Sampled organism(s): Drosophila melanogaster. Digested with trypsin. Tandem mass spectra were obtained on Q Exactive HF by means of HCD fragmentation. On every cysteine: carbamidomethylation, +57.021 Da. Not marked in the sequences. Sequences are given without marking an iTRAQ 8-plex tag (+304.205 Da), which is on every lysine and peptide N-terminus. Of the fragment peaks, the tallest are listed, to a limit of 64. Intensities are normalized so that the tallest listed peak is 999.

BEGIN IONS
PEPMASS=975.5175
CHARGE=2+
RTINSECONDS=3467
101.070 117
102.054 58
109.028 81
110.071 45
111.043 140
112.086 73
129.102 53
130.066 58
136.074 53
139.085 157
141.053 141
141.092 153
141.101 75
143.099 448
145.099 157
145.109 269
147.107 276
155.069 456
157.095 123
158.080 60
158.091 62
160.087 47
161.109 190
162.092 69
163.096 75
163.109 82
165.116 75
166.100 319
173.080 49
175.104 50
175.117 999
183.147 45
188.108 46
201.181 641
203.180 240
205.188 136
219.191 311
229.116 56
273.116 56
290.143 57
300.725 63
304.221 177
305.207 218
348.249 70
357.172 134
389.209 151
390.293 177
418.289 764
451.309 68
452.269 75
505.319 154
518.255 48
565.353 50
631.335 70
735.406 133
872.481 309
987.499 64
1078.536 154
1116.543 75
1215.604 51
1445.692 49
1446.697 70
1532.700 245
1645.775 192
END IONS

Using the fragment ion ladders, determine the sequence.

The precursor is at m/z 975.5175, its charge is 2+, and its neutral mass is 1949.020 Da.

Beginning at water plus a proton (19.018), read the y ions from the C-terminus:
y1 175.117: +156.099 = R
y2 290.143: +115.026 = D
y3 389.209: +99.066 = V
y4 518.255: +129.046 = E
y5 631.335: +113.080 = L/I
y7 872.481: +241.146 = a gap that may be L/I + Q (this step gives no order)
y8 987.499: +115.018 = D
y9 1116.543: +129.044 = E
y10 1215.604: +99.061 = V
y12 1445.692: +230.088 = a gap that may be E + T (this step gives no order)
Going from the last y ion to the whole peptide (MH+): 504.34 = a gap that may be L/I + S, or T + V, after taking off the terminal +304.21 (this step gives no order)

Starting from a proton (1.007), the b series reads from the N-terminus:
b1 418.289: +417.282 = L/I with the terminal +304.21
b2 505.319: +87.030 = S
b4 735.406: +230.087 = a gap that may be E + T (this step gives no order)
b 1078.536: +343.130 = residues left unassigned

Combined: LS[230.087]VED[241.146]LEVDR. These steps give only the mass of each gap. L stands for leucine or isoleucine, which have the same mass.

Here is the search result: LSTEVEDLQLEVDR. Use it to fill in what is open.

Gap 230.087 -> TE (230.090)
Gap 241.146 -> LQ (241.143)
Its calculated mass is 1949.026 Da, and the precursor gives 1949.020.

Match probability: 99%
Fragment assignments: y(1) at 175.117, b(1) at 418.289, y(7) at 872.481, cleaved tag at 305.207, a(1) at 390.293, b(7) at 1078.536, b(2) at 505.319, y(3) at 389.209, int DLQ at 357.172, b(4) at 735.406, immonium Q at 101.070, y(9) at 1116.543, immonium R-NH3 at 112.086, y(5) at 631.335, y(12) 13C at 1446.697, y(8) at 987.499, y(1)-NH3 at 158.091, immonium E at 102.054, y(2) at 290.143, y(2)-NH3 at 273.116, y(10) at 1215.604, y(12) at 1445.692, y(4) at 518.255